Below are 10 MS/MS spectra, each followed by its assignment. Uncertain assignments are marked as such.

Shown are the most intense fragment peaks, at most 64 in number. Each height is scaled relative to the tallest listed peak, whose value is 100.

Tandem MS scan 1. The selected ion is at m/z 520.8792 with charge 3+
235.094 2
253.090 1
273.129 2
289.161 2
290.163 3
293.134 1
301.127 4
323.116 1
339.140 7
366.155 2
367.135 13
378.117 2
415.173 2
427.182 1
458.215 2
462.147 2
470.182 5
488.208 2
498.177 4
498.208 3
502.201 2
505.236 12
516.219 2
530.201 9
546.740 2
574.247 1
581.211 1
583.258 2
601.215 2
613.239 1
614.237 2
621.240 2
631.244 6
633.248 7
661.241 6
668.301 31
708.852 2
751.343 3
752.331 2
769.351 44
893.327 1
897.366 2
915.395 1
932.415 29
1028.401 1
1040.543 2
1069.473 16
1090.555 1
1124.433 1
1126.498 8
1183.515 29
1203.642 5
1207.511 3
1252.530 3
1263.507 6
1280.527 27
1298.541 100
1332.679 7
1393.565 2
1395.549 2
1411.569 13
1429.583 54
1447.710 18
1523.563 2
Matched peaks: {"y2 +NR": 289.161, "y4 +SE": 505.236, "y5 +Y": 668.301, "y6 +T": 769.351, "y7 +Y": 932.415, "y8 +H": 1069.473, "y9 +G": 1126.498, "y10 +G": 1183.515, "y11 +N[Deamidated]": 1298.541, "y12 +M": 1429.583, "b3 +MMN[Deamidated]": 378.117, "b8": 893.327, "y4-17": 488.208, "y6-18": 751.343, "y6-17": 752.331, "y7-17": 915.395, "y10-18^2": 583.258, "y11-18": 1280.527, "y12-18": 1411.569, "a2": 235.094, "int. N[Deamidated]GGH": 367.135, "int. GGHY": 415.173}
Candidates:
  MMN[Deamidated]GGHYTYSENR (confidence 98%)

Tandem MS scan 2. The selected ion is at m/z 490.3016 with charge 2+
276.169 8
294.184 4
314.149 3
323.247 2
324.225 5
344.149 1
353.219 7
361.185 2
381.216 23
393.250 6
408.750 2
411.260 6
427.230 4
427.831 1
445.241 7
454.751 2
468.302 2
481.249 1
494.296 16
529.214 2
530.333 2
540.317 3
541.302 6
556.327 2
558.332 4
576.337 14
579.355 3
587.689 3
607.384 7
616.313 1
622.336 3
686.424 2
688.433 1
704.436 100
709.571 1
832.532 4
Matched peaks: {"y2 +FK": 294.184, "y3 +S": 381.216, "y4 +I": 494.296, "y5 +L": 607.384, "y6 +P": 704.436, "y7 +K": 832.532, "b2 +FK": 276.169, "b6": 686.424, "b4-18": 468.302, "int. PLIS": 411.260, "int. PLISF": 558.332}
Candidates:
  FKPLISFK (confidence 99%)

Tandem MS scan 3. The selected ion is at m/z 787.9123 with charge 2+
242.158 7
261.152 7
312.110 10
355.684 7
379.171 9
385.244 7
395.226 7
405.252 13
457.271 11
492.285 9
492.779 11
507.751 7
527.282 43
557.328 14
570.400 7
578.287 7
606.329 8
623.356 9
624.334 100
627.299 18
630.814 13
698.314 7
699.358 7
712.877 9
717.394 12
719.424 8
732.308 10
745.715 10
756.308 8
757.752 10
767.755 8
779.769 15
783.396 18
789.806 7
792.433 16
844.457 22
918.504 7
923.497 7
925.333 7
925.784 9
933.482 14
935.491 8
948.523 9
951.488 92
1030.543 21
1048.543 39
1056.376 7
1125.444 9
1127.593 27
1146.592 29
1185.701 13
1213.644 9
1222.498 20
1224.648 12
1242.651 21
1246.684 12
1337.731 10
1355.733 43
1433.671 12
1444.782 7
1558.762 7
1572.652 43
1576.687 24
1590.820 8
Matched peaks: {"y6": 527.282, "y7 +P": 624.334, "y9 +PA": 792.433, "y10 +R": 948.523, "y13^2 +PSL": 623.356, "b6": 627.299, "b7 +R": 783.396, "b9 +PA": 951.488, "b10 +P": 1048.543, "b12 +PP": 1242.651, "b13 +I": 1355.733, "y7-18": 606.329, "b9-18": 933.482, "b10-18": 1030.543, "b11-18": 1127.593, "b12-18": 1224.648, "b13-18": 1337.731, "b14-18^2": 712.877, "a9": 923.497, "int. PPIS": 395.226, "int. PPPI": 405.252, "int. PPPIS": 492.285}
Candidates:
  EEAPSLRPAPPPISGG (confidence 90%)

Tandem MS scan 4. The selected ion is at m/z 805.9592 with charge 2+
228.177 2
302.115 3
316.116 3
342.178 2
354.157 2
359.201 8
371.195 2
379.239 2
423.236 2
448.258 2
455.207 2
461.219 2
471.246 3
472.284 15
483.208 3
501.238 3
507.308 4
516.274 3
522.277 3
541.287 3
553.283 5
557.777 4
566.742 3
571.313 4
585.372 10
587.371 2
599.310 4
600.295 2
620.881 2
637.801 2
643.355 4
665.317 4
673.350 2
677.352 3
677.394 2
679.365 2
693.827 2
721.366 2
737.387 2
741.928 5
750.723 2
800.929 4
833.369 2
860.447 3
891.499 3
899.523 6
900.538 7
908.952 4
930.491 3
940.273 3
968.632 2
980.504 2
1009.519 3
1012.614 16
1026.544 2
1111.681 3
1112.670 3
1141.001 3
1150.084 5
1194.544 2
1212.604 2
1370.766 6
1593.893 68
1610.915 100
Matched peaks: {"y3 +PSR": 359.201, "y4 +L": 472.284, "y5 +L": 585.372, "y8 +AKD": 899.523, "y9 +I": 1012.614, "y10 +V": 1111.681, "y13^2 +LEQ[Deamidated]": 741.928, "b3 +QLE": 371.195, "b5 +Q[Deamidated]V": 599.310, "b9": 1026.544, "y3-17": 342.178, "b4-17": 483.208, "b9-17": 1009.519, "precursor": 1610.915, "int. LEQ[Deamidated]V": 471.246}
Candidates:
  QLEQ[Deamidated]VIAKDLLPSR (confidence 99%)

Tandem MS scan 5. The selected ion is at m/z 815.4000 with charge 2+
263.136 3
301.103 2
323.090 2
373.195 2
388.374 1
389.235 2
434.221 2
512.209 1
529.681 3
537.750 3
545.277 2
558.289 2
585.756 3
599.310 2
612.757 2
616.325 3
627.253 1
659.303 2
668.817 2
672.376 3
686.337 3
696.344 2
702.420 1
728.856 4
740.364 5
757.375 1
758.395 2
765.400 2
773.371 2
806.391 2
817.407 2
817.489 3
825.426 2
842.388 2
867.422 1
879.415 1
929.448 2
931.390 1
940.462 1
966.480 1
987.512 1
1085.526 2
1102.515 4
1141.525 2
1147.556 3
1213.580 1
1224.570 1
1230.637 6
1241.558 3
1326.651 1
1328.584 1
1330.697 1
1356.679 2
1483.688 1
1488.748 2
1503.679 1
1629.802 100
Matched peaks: nothing assigned
Candidates: not identified

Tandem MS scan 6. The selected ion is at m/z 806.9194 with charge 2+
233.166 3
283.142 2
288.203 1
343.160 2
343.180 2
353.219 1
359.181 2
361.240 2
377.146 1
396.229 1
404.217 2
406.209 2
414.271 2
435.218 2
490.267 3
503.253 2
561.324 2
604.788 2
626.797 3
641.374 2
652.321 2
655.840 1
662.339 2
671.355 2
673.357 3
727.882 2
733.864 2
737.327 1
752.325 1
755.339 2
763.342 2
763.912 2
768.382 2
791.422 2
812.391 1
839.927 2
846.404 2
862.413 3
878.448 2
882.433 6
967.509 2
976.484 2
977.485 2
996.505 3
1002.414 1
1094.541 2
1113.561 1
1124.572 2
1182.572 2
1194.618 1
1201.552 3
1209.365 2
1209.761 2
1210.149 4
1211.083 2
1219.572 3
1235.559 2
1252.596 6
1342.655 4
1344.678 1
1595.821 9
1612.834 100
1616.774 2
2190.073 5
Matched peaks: {"y3 +ITK": 361.240, "y7": 768.382, "y8 +N": 882.433, "y11 +AQL": 1194.618, "y12^2 +F": 671.355, "y13^2 +L": 727.882, "b5": 490.267, "b12": 1252.596, "y4-18": 414.271, "y9-18": 977.485, "y12-18^2": 662.339, "b12-17": 1235.559, "precursor": 1612.834}
Candidates:
  SALFAQLNQGEAITK plus a sodium ion in place of a proton (+21.982 Da), site not determined (confidence 40%)

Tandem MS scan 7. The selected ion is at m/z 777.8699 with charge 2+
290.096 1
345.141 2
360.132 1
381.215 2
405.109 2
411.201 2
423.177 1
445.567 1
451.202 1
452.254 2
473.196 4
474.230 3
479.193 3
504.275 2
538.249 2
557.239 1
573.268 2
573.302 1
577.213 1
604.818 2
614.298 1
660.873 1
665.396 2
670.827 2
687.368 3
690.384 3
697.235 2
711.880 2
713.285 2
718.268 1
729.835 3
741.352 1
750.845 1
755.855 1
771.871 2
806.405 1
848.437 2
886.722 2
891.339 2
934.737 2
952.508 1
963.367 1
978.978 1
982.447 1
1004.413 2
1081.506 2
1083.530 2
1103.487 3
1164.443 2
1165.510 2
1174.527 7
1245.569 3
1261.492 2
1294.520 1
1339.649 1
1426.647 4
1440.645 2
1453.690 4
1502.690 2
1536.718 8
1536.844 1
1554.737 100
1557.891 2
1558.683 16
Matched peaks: nothing assigned
Candidates: not identified

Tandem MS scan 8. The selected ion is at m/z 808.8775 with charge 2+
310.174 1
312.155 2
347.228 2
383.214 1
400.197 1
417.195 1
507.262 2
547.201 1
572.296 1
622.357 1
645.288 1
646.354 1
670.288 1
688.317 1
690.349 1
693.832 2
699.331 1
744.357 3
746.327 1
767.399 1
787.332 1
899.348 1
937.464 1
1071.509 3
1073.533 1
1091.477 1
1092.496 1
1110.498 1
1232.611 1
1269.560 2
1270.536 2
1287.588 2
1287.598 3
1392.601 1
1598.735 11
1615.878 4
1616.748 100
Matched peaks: {"y3 +LSK": 347.228, "y4 +C[Carbamidomethyl]": 507.262, "y9": 1071.509, "y11 +SE": 1287.588, "y12^2 +V": 693.832, "y13^2 +T": 744.357, "b4": 417.195, "b10": 1110.498, "b11 +C[Carbamidomethyl]": 1270.536, "y11-18": 1269.560, "b3-18": 312.155, "b10-18": 1092.496, "precursor": 1616.748}
Candidates:
  ETVSEESNVLC[Carbamidomethyl]LSK with a sodium ion in place of a proton (+21.982 Da); the site is not settled (confidence 40%)

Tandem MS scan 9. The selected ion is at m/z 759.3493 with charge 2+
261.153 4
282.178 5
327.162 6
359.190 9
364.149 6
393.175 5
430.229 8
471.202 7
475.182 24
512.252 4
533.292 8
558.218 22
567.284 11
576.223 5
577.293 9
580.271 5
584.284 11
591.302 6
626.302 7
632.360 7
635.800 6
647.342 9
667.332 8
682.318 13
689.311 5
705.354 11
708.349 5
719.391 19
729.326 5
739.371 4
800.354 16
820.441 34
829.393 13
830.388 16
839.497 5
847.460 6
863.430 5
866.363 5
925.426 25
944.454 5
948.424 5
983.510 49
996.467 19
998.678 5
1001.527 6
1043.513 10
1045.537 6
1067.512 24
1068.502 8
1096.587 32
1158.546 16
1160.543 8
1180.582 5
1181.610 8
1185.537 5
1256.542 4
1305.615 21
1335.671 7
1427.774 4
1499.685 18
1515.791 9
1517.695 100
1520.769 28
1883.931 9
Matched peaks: {"y3 +PDK": 359.190, "y4 +A": 430.229, "y5 +H": 567.284, "y6 +D": 682.318, "y7 +F": 829.393, "y9 +TL": 1043.513, "y10 +D": 1158.546, "y11 +F": 1305.615, "b4": 475.182, "b5 +T": 576.223, "b6 +L": 689.311, "b11": 1256.542, "y8-17": 925.426, "b5-18": 558.218, "precursor": 1517.695, "int. FDT": 364.149, "int. FDHA": 471.202}
Candidates:
  [Delta:H(2)C(2)]-DAFDTLFDHAPDK (confidence 85%)

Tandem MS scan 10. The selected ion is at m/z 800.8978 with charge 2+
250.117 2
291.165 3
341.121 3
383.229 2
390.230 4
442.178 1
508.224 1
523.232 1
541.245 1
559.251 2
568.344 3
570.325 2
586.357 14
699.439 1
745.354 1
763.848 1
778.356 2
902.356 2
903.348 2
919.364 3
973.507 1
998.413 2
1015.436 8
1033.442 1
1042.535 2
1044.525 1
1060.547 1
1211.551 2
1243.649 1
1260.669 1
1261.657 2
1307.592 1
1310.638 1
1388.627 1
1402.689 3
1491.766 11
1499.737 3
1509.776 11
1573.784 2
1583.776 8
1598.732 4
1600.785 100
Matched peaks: {"y3 +SGK": 291.165, "y4 +V": 390.230, "y6 +PV": 586.357, "y7 +I": 699.439, "y9 +C[Carbamidomethyl]N": 973.507, "y10 +S": 1060.547, "y12 +TV": 1260.669, "b3 +T[Dehydrated]PC[Carbamidomethyl]": 341.121, "b4 +T": 442.178, "b5 +V": 541.245, "b8 +SC[Carbamidomethyl]N": 902.356, "b9 +I": 1015.436, "b11 +PV": 1211.551, "b12 +V": 1310.638, "y6-18": 568.344, "y10-18": 1042.535, "y12-17": 1243.649, "y13-18": 1402.689, "y14-18": 1499.737, "b5-18": 523.232, "b9-17": 998.413, "precursor": 1600.785, "int. PVVS": 383.229}
Candidates:
  T[Dehydrated]PC[Carbamidomethyl]TVSC[Carbamidomethyl]NIPVVSGK (confidence 65%)
  TPC[Carbamidomethyl]T[Dehydrated]VSC[Carbamidomethyl]NIPVVSGK (confidence 20%)
Positional isomers that this scan does not fully resolve.

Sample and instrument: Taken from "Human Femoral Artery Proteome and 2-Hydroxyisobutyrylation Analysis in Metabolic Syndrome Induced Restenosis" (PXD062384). Origin (species): Homo sapiens. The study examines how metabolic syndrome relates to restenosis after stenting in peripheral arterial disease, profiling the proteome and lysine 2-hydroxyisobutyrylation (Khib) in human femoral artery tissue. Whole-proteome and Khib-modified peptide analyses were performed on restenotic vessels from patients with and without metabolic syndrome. Cleaved with trypsin. Run on timsTOF Pro. Processing: isotope clusters collapsed and converted to charge 1; other peaks left as measured.